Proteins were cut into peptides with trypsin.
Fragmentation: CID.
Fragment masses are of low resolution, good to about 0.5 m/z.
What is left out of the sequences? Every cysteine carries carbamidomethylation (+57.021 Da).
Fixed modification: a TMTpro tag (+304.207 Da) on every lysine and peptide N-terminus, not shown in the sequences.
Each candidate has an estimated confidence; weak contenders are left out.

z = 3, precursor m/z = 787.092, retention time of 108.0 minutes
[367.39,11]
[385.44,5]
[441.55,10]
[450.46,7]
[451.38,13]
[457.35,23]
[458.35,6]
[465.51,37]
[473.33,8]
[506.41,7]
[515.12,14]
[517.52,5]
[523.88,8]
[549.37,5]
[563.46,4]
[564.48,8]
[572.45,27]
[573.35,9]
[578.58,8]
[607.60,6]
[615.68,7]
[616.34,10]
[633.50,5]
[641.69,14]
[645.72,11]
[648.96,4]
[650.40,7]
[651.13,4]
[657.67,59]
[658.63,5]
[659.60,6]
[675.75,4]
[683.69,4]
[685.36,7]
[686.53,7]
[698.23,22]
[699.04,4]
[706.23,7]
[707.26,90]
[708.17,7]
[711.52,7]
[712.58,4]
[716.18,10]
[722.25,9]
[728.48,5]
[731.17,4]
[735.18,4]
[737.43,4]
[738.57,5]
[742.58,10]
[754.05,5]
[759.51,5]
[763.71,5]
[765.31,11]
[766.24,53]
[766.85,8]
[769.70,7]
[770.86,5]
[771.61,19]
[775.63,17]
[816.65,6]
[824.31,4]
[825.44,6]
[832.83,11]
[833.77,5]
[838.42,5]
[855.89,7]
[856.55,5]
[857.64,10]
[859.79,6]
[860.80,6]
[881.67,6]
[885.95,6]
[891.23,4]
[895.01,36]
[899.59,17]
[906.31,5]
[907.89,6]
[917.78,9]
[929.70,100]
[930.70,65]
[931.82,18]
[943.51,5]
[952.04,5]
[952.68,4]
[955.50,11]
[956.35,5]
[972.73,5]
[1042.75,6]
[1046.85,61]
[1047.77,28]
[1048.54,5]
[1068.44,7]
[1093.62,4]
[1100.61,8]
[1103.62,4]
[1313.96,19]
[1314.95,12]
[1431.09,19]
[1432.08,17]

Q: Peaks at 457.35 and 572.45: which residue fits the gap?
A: The separation is 115.10, consistent with aspartate (D) at residue mass 115.03.

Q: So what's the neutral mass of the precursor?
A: Computed: 2358.254 Da. Method: (m/z − 1.00728) × 3.

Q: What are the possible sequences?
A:
* LVQNGTEPSSLPFLDPNAR [99%]

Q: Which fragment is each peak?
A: 929.70 -> y8, 707.26 -> b11-H2O^2, 930.70 -> y8 M+1, 1046.85 -> b7, 657.67 -> y12^2, 465.51 -> y8^2, 1047.77 -> b7 M+1, 572.45 -> y5, 457.35 -> y4, 1431.09 -> b11, 1313.96 -> y12, 1432.08 -> b11 M+1, 1314.95 -> y12 M+1, 645.72 -> b3, 832.83 -> y7, 716.18 -> b11^2, 742.58 -> b4-NH3, 917.78 -> b6, 722.25 -> y13^2, 573.35 -> y5 M+1, 458.35 -> y4 M+1, 1042.75 -> y9, 816.65 -> b5, 517.52 -> b2, 833.77 -> y7 M+1

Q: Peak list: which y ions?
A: y4, y5, y7, y8, y9, y12 and y13.